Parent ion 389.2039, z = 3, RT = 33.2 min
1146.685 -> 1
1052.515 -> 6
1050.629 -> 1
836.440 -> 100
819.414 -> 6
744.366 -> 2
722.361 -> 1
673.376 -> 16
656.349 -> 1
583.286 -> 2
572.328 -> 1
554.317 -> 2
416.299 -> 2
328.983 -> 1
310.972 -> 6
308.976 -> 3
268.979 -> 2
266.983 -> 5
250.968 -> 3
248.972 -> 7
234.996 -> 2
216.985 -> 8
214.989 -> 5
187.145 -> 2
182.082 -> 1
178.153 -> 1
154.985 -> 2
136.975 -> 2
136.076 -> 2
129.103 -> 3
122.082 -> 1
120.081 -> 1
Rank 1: ITDPRSGRTY, 0.90
Monoisotopic mass: 1164.5887 Da; Explained intensity: 62%; Bond coverage: 4 of 9; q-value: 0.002; Protein match: Serine/threonine-protein kinase PLK3 (PLK3, Q9H4B4); Protein positions: 53-62; Protein's organism: Homo sapiens; Order taken from the database: T2-D3, P4-R5, S6-T9
Explained peaks: imm(Y) 136.076; y1 182.082; a2 187.145; int. PRSGR 554.317; y5 583.286; y6-17 722.361; y7-17 819.414; y7 836.440; y9 1052.515

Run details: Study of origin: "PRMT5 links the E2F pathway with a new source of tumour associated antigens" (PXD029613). The sample comes from Homo sapiens. Sample details: strain: HCT116; material: colon cancer cells. Enzyme field: none; sample not digested. Analysis was carried out on Orbitrap Fusion Lumos.